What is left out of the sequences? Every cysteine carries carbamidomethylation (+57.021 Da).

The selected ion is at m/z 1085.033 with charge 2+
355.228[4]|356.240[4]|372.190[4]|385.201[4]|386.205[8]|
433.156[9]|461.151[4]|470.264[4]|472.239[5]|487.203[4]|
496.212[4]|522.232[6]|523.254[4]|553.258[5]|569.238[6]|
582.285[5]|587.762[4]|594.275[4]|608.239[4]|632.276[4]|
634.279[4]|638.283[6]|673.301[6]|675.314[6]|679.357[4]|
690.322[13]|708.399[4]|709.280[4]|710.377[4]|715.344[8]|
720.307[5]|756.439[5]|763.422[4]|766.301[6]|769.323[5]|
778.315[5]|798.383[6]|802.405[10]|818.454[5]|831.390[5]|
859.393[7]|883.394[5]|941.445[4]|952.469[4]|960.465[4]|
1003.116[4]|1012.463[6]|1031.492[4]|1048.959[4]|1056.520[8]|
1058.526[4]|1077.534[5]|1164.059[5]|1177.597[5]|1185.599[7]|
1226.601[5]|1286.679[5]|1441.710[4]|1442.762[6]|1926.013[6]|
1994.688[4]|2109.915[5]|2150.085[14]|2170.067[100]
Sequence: EDTSFFGVQEIIIHDQYK, 90%
PTMs: none; Molecular formula: C99H145N23O32; Explained intensity: 13%; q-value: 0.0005; Neutral mass: 2168.051 Da
Peaks accounted for: 553.258 y4, 690.322 y5 +H, 1286.679 y10, 1442.762 y12 +GV, 433.156 b4, 883.394 b8, 673.301 y5-NH3, 709.280 b6-H2O, 766.301 b7-H2O

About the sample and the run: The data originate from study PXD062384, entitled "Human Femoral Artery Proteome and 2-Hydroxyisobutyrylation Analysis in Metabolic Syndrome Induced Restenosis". Sample: Homo sapiens. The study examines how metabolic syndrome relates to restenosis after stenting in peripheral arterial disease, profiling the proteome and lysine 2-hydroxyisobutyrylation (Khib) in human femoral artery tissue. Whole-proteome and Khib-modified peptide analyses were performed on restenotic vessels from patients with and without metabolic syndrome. Digestion protease: trypsin. MS instrument: timsTOF Pro. Note that fragments of known charge are reported as if singly charged.